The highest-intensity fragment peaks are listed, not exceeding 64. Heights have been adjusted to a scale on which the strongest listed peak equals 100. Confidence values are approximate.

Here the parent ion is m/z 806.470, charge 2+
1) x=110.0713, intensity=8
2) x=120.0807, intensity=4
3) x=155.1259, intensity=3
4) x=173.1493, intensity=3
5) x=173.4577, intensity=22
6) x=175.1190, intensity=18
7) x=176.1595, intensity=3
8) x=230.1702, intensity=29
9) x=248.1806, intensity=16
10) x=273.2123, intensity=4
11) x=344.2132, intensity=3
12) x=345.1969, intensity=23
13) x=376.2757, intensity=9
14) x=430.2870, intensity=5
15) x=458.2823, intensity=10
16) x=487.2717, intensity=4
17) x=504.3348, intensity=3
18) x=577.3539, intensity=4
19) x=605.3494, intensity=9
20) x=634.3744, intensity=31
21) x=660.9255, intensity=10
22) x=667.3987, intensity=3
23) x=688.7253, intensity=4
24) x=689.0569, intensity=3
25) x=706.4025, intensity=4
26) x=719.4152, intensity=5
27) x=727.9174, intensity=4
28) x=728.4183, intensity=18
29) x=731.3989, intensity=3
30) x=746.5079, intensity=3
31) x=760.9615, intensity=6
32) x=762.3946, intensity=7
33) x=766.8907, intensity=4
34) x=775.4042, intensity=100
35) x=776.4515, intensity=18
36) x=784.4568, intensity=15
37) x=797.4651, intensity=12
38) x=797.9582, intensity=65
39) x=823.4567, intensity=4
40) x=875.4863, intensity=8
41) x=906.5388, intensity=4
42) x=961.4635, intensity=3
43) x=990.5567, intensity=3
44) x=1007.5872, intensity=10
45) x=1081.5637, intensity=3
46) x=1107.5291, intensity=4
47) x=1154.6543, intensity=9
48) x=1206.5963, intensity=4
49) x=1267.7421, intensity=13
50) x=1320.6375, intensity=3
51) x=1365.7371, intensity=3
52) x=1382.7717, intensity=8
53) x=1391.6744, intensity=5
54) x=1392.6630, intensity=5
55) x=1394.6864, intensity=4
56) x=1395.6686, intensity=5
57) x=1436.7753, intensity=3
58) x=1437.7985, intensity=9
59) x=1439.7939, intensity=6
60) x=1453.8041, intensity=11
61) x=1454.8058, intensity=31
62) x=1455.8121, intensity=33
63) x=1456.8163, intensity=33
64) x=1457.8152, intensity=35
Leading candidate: (+229.16)-DLFTC(+57.02)TIK(+229.16)R
Certainty: 99%
Modifications: a TMT 6/10/11-plex tag on the N-terminus, carbamidomethylation on C5 and a TMT 6/10/11-plex tag on K8 | Chemical formula: C66[13C]8H124N16[15N]2O19S | Theoretical neutral mass: 1610.9220 Da | Share of listed intensity explained: 35% | Backbone bonds with an ion: 6 of 8 | Protein: Cullin-associated NEDD8-dissociated protein 1 (CAND1, Q86VP6) | Precursor neutral mass: 1610.925 Da
Interpreted peaks:
120.0807	imm. F
175.1190	y1
230.1702	whole tag
345.1969	b1
430.2870	a2
458.2823	b2
577.3539	a3
605.3494	b3
634.3744	y8++
706.4025	b4
719.4152	b8++
746.5079	y4
797.4651	precursor-H2O++
797.9582	precursor-NH3++
906.5388	y5
990.5567	y6-NH3
1007.5872	y6
1154.6543	y7
1267.7421	y8

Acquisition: The sample originates from Homo sapiens. The digestion used trypsin. Spectra were acquired by HCD fragmentation; the instrument was Orbitrap Fusion.